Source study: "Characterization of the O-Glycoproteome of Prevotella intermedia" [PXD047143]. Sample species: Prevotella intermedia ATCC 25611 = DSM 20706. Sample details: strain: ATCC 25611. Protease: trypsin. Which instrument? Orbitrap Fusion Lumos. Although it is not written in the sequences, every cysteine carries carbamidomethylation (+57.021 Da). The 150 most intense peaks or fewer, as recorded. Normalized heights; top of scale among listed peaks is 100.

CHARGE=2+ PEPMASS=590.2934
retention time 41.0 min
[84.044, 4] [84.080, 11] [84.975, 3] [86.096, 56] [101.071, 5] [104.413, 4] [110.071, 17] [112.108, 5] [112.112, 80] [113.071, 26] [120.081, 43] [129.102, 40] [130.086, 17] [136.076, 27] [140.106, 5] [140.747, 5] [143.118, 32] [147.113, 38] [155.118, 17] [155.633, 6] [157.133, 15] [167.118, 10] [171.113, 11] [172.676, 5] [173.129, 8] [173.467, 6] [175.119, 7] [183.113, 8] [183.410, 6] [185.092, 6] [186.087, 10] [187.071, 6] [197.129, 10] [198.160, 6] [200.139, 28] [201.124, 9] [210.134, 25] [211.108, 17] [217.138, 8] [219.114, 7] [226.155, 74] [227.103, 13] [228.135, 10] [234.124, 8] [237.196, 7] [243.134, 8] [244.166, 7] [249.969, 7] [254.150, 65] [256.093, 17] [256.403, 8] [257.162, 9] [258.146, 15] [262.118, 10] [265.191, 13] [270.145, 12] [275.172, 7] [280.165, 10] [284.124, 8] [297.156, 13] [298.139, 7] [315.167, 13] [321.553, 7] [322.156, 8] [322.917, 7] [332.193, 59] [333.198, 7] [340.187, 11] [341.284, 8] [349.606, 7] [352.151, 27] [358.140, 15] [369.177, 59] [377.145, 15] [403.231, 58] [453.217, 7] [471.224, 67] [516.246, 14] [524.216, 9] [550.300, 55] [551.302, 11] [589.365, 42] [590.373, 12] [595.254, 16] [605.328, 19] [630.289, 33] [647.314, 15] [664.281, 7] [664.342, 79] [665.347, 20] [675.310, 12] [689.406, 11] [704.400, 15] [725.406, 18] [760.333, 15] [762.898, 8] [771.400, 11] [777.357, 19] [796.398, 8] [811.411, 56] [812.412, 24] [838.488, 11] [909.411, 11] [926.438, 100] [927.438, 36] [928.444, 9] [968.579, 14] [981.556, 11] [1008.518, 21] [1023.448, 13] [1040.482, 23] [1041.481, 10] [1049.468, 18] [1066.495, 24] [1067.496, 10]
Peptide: (+26.02)-INDFNFAGQK - favoured, 80%
Precursor neutral mass: 1178.572 Da
Fragment annotation: [(147.113, "y1"), (275.172, "y2"), (332.193, "y3"), (403.231, "y4"), (550.300, "y5"), (664.342, "y6"), (811.411, "y7"), (926.438, "y8"), (1040.482, "y9"), (140.106, "b1"), (254.150, "b2"), (369.177, "b3"), (516.246, "b4"), (630.289, "b5"), (777.357, "b6"), (129.102, "y1-H2O"), (130.086, "y1-NH3"), (257.162, "y2-H2O"), (258.146, "y2-NH3"), (315.167, "y3-NH3"), (647.314, "y6-NH3"), (909.411, "y8-NH3"), (1023.448, "y9-NH3"), (352.151, "b3-NH3"), (760.333, "b6-NH3"), (112.112, "a1"), (226.155, "a2"), (186.087, "internal GQ"), (219.114, "internal FA"), (234.124, "internal FN-CO"), (262.118, "internal FN"), (377.145, "internal NDF"), (524.216, "internal DFNF"), (84.044, "imm. Q-NH3"), (84.080, "imm. K-NH3"), (86.096, "imm. L/I"), (101.071, "imm. Q"), (120.081, "imm. F"), (333.198, "y3+i"), (551.302, "y5+i"), (665.347, "y6+i"), (812.412, "y7+i"), (927.438, "y8+i"), (928.444, "y8+2i"), (1041.481, "y9+i")]